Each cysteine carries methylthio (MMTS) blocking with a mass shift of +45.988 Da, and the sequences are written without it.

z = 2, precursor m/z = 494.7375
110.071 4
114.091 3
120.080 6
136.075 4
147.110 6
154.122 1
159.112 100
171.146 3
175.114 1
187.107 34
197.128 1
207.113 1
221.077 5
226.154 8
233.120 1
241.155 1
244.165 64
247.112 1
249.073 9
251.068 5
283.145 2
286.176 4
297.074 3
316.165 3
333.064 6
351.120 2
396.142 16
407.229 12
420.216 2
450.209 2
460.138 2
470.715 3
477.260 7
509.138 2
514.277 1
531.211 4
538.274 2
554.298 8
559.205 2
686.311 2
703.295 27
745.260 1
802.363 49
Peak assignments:
mz,ion
120.080,Imm-F
136.075,Imm-Y
147.110,y1
159.112,a2
187.107,b2
221.077,int VC-CO
226.154,y2-H2O
244.165,y2
249.073,int VC
286.176,b3
297.074,int CF
396.142,int VCF
407.229,y3
460.138,int CFY
554.298,y4
559.205,int VCFY
703.295,y5
802.363,y6
First choice: SVVCFYPK [99%]
Modified residues: only the fixed ones; Calculated monoisotopic mass: 987.4558 Da; Mass error: +4.7 ppm; Explained intensity: 85%; Observed mass: 987.460 Da

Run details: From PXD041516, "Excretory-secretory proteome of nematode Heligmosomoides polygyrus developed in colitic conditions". Derived from Heligmosomoides polygyrus bakeri. Proteolysis was carried out with trypsin. Source instrument: LTQ Orbitrap Elite.